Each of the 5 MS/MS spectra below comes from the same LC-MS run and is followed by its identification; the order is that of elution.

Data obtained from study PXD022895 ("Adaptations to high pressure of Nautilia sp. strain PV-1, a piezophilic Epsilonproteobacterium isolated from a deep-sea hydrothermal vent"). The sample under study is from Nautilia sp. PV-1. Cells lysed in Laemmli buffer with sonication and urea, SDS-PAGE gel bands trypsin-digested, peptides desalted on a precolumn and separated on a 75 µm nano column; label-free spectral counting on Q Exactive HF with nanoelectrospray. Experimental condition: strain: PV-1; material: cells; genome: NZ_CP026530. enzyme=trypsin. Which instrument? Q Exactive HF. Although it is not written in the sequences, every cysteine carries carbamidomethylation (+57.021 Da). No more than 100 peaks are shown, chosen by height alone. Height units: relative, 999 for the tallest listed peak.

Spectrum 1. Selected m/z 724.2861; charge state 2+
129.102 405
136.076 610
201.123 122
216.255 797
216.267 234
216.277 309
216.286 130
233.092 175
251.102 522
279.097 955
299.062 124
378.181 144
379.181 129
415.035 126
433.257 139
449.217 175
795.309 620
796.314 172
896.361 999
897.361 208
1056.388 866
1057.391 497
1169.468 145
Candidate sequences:
* YDICTGCEACAK 0.99
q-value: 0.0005
Explained peaks: y(1)-H2O = 129.102, imm. Y = 136.076, y(2)-NH3 = 201.123, a(2) = 251.102, b(2) = 279.097, y(3) = 378.181, y(4) = 449.217, y(7) = 795.309, y(7) M+1 = 796.314, y(8) = 896.361, y(8) M+1 = 897.361, y(9) = 1056.388, y(9) M+1 = 1057.391, y(10) = 1169.468

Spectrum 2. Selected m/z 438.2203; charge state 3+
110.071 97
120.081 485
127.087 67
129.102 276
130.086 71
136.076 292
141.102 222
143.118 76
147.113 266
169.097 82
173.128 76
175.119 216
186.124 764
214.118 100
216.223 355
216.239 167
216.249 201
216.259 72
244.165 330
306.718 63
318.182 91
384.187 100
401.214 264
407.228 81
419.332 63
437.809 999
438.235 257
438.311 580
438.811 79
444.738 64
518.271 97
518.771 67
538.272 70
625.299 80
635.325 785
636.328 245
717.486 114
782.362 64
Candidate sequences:
* NVFGLM[Oxidation]PHPER 0.99
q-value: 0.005
Explained peaks: imm. H = 110.071, imm. F = 120.081, y(1) = 175.119, a(2) = 186.124, b(2) = 214.118, internal-FGL = 318.182, y(3)-NH3 = 384.187, y(3) = 401.214, y(4) = 538.272, y(5) = 635.325, y(5) M+1 = 636.328, y(6) = 782.362

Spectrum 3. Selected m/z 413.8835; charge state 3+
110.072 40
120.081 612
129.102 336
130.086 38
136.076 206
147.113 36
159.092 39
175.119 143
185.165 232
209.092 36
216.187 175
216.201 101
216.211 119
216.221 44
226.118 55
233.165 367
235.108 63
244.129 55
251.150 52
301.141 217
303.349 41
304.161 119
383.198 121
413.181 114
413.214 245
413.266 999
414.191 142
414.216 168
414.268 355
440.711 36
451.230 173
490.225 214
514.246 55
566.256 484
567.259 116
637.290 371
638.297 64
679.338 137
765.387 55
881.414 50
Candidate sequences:
* VLFDKFGEER 0.99
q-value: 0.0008
Explained peaks: imm. F = 120.081, y(1) = 175.119, a(2) = 185.165, internal-DK = 244.129, y(2) = 304.161, y(6)++ = 383.198, y(7)++ = 440.711, y(4) = 490.225, y(8)++ = 514.246, y(5) = 637.290, y(5) M+1 = 638.297, y(6) = 765.387

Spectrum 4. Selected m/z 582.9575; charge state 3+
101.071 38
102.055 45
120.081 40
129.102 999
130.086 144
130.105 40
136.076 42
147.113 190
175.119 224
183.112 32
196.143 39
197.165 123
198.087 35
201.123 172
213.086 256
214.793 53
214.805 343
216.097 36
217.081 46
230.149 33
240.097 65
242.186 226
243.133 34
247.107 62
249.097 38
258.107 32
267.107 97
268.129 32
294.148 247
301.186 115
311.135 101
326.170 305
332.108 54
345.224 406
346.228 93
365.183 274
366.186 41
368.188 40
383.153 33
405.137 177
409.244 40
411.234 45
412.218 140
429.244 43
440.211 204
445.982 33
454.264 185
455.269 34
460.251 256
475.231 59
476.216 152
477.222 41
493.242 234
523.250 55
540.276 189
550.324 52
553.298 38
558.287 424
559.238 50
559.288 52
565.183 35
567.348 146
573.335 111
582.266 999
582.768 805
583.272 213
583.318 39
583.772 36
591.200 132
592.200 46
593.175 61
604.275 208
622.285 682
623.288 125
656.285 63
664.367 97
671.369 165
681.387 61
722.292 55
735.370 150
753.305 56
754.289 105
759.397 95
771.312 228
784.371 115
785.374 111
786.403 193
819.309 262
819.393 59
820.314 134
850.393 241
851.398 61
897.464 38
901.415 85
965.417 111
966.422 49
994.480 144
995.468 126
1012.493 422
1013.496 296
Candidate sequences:
* KLPDLNTDDIEQAM[Oxidation]K 0.99
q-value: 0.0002
Explained peaks: imm. Q = 101.071, imm. E = 102.055, y(1)-H2O = 129.102, y(1)-NH3 = 130.086, y(1)-H2O M+1 = 130.105, y(1) = 147.113, y(2)-CH4SO = 230.149, b(2) = 242.186, y(2) = 294.148, y(3)-CH4SO = 301.186, internal-LPD = 326.170, internal-TDD = 332.108, y(3) = 365.183, y(3) M+1 = 366.186, y(6)++ = 368.188, y(4)-CH4SO = 429.244, internal-PDLN = 440.211, b(4) = 454.264, b(4) M+1 = 455.269, y(4)-H2O = 475.231, y(4)-NH3 = 476.216, y(4)-NH3 M+1 = 477.222, y(4) = 493.242, b(5)-NH3 = 550.324, y(5)-CH4SO = 558.287, y(5)-CH4SO M+1 = 559.288, b(5) = 567.348, y(5)-H2O = 604.275, y(5) = 622.285, y(5) M+1 = 623.288, internal-PDLNTD = 656.285, b(6)-NH3 = 664.367, y(6)-CH4SO = 671.369, b(6) = 681.387, y(6) = 735.370, y(7) = 850.393, y(7) M+1 = 851.398, b(8) = 897.464, y(8) = 965.417, y(8) M+1 = 966.422, b(9)-H2O = 994.480, b(9)-NH3 = 995.468, b(9) = 1012.493, b(9) M+1 = 1013.496

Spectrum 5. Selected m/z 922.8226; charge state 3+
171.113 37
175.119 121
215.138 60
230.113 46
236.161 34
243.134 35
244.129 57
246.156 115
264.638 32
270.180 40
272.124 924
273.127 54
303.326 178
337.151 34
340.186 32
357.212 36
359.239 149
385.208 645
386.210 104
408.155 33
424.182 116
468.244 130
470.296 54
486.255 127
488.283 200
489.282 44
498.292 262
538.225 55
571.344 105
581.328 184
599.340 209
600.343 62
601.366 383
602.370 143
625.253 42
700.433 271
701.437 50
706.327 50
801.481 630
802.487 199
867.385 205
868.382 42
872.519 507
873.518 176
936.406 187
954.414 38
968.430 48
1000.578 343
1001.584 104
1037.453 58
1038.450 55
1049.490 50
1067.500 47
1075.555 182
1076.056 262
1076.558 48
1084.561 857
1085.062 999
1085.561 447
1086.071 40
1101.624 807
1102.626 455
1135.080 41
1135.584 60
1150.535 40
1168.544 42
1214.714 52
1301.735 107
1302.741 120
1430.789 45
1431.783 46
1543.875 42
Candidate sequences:
* DGVLITPPNDNSLESITQATVLELAR 0.99
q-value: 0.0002
Explained peaks: y(1) = 175.119, internal-IT = 215.138, internal-TQ = 230.113, internal-LE = 243.134, a(3) = 244.129, y(2) = 246.156, internal-GVL = 270.180, b(3) = 272.124, b(3) M+1 = 273.127, a(4) = 357.212, y(3) = 359.239, b(4) = 385.208, b(4) M+1 = 386.210, internal-PPND = 424.182, a(5) = 470.296, y(4) = 488.283, y(4) M+1 = 489.282, b(5) = 498.292, internal-PPNDN = 538.225, a(6) = 571.344, b(6)-H2O = 581.328, b(6) = 599.340, b(6) M+1 = 600.343, y(5) = 601.366, y(5) M+1 = 602.370, internal-PPNDNS = 625.253, y(6) = 700.433, y(6) M+1 = 701.437, y(7) = 801.481, y(7) M+1 = 802.487, y(8) = 872.519, y(8) M+1 = 873.518, y(9) = 1000.578, y(9) M+1 = 1001.584, y(20)-H2O++ = 1075.555, y(20)-NH3++ = 1076.056, y(20)-NH3++ M+1 = 1076.558, y(20)++ = 1084.561, y(20)++ M+1 = 1085.062, y(20)++ M+2 = 1085.561, y(20)++ M+3 = 1086.071, y(10) = 1101.624, y(10) M+1 = 1102.626, y(21)++ = 1135.080, y(21)++ M+1 = 1135.584, y(11) = 1214.714, y(12) = 1301.735, y(12) M+1 = 1302.741, y(13) = 1430.789, y(13) M+1 = 1431.783, y(14) = 1543.875